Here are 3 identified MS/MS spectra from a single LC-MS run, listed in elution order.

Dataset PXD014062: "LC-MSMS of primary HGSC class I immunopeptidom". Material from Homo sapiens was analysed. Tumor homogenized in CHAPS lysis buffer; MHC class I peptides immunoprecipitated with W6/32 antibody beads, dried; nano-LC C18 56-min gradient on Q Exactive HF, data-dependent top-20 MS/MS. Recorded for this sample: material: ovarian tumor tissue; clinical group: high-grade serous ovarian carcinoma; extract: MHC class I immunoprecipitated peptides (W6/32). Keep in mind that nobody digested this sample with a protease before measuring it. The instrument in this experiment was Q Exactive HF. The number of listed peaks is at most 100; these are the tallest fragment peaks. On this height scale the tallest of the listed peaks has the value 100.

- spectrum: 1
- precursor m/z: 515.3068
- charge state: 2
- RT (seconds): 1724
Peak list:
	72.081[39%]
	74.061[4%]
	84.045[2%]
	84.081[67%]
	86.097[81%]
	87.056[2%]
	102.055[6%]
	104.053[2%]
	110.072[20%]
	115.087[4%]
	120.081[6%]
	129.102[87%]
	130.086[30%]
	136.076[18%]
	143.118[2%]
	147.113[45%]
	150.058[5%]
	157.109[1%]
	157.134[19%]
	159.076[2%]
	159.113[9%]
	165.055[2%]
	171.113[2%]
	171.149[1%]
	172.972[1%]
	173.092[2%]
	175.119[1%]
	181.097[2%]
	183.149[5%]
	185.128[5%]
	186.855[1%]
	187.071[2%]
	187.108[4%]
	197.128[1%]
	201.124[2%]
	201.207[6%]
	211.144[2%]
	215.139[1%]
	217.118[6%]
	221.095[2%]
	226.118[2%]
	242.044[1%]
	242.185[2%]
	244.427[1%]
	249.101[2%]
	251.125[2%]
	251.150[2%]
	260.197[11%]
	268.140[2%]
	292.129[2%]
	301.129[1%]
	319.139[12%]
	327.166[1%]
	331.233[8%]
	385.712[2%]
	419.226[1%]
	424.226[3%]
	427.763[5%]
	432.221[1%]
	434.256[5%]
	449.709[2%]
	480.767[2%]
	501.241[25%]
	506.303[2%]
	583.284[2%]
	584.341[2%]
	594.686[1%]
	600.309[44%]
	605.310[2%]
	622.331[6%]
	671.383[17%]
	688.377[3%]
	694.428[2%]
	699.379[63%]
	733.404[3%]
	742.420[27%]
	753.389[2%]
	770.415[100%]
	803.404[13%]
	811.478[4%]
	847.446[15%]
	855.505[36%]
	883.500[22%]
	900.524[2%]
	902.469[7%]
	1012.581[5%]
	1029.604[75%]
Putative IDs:
  RTNEVVAIK | 90%
Modified residues: none; Calculated mass: 1028.5978 Da; Matched intensity: 79%
Matched peaks:
147.113  y1
260.197  y2
331.233  y3
501.241  b4
251.125  b4++
600.309  b5
699.379  b6
770.415  b7
385.712  b7++
883.500  b8
129.102  y1-H2O
130.086  y1-NH3
242.185  y2-H2O
583.284  b5-NH3
753.389  b7-NH3
671.383  a6
742.420  a7
855.505  a8
506.303  parent-H2O++
1029.604  parent
143.118  VA-CO internal
157.134  AI-CO internal
171.113  VA internal
185.128  AI internal
72.081  V immonium
74.061  T immonium
84.045  E-H2O immonium
84.081  K-NH3 immonium
86.097  L/I immonium
87.056  N immonium
102.055  E immonium

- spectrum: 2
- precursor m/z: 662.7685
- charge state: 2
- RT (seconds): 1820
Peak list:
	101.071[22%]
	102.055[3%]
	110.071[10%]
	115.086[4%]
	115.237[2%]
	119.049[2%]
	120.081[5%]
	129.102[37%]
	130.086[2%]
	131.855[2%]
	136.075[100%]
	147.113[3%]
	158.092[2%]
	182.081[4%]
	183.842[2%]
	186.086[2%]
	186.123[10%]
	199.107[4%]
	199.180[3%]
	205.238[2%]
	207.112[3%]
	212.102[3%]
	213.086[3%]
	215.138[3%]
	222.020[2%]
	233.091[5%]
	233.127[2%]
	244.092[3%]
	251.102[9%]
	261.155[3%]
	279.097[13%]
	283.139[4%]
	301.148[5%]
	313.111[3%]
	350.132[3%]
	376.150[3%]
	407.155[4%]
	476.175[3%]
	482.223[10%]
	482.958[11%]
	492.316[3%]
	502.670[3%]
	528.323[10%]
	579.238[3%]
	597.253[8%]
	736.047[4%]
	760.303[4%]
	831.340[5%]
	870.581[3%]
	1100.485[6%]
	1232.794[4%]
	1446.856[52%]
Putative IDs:
  YDQSAYDGKDY | 99%
Modified residues: none; Calculated mass: 1323.5255 Da; Matched intensity: 43%
Matched peaks:
182.081  y1
482.223  y4
597.253  y5
279.097  b2
407.155  b3
579.238  y5-H2O
476.175  b4-H2O
251.102  a2
301.148  DGK internal
350.132  AYD internal
101.071  Q immonium
136.075  Y immonium

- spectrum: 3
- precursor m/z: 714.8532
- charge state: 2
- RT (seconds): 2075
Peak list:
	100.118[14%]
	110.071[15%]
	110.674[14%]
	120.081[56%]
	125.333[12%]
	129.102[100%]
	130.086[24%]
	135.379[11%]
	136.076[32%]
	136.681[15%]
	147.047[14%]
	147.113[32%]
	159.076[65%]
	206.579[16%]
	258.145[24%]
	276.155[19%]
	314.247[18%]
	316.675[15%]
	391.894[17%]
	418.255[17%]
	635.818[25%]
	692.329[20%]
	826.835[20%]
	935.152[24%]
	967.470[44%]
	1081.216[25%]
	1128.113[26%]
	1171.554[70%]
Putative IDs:
  SAVGFDYKGEVEK | 90%
Modified residues: none; Calculated mass: 1427.6933 Da; Matched intensity: 63%
Matched peaks:
147.113  y1
276.155  y2
967.470  y8
1171.554  y10
635.818  y11++
159.076  b2
258.145  b3
129.102  y1-H2O
130.086  y1-NH3
120.081  F immonium
136.076  Y immonium